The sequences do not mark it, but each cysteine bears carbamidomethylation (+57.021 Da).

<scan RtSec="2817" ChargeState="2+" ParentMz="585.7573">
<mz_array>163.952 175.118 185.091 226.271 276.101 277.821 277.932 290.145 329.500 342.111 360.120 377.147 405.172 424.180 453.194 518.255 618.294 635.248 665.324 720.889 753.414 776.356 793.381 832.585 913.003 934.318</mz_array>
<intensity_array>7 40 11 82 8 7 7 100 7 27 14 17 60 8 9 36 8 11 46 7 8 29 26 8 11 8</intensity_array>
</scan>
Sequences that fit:
#1 ETM[+15.9949]QFLN[+0.9840]DR, 99%
Modified residues: oxidation on M3 and deamidation on N7
Intensity explained: 64%
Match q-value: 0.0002
Observed mass: 1169.500 Da
Order not fixed by the main ion series: E1-M3
Interpreted peaks: 175.118 = y1+ | 276.101 = M[+15.9949]Q internal | 290.145 = y2+ | 360.120 = b3-H2O+ | 377.147 = TM[+15.9949]Q internal | 405.172 = y3+ | 518.255 = y4+ | 635.248 = b5-H2O+ | 665.324 = y5+ | 776.356 = y6-NH3+ | 793.381 = y6+

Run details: The study's record names Synechocystis sp. PCC 6803 and Chlamydomonas reinhardtii. For digestion, trypsin was used. Ion dissociation was performed by HCD.